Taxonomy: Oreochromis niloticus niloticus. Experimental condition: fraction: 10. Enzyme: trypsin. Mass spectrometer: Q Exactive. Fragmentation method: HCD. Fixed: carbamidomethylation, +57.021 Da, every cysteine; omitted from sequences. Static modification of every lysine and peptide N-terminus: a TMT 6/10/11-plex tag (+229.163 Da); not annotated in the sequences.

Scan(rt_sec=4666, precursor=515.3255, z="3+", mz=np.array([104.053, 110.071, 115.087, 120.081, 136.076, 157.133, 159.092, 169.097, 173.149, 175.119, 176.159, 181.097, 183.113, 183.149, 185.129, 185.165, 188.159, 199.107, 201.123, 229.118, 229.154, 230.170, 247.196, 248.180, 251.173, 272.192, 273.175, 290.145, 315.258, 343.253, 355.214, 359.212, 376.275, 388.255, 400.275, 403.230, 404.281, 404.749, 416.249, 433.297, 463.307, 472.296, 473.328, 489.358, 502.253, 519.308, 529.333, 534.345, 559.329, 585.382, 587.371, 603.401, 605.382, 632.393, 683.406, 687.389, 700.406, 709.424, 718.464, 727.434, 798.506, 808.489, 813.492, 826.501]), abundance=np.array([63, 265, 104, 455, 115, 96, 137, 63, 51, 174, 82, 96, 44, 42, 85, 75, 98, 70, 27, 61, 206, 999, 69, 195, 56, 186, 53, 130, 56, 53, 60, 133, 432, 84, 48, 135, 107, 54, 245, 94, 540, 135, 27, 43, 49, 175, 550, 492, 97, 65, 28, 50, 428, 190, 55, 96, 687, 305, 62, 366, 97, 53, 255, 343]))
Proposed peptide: WLPTVIAASK
Confidence in the match: high
Modified residues: only the fixed ones
Molecular formula: C68[13C]8H124N14[15N]2O17
Explained intensity: 48%
Bond coverage: 8 of 9
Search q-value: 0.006
Protein: Ubiquitin-like modifier-activating enzyme ATG7 (ATG7, A0A669EV06)
Location: 520-529
Measured neutral mass: 1542.955 Da
Order not fixed by the main ion series: P3-T4
What each peak is: 159.092 is Imm-W | 230.170 is intact tag | 376.275 is y1 | 388.255 is a1 | 416.249 is b1 | 463.307 is y2 | 529.333 is b2 | 534.345 is y3 | 587.371 is y4-H2O | 605.382 is y4 | 709.424 is b4-H2O | 718.464 is y5 | 727.434 is b4 | 798.506 is a5 | 808.489 is b5-H2O | 826.501 is b5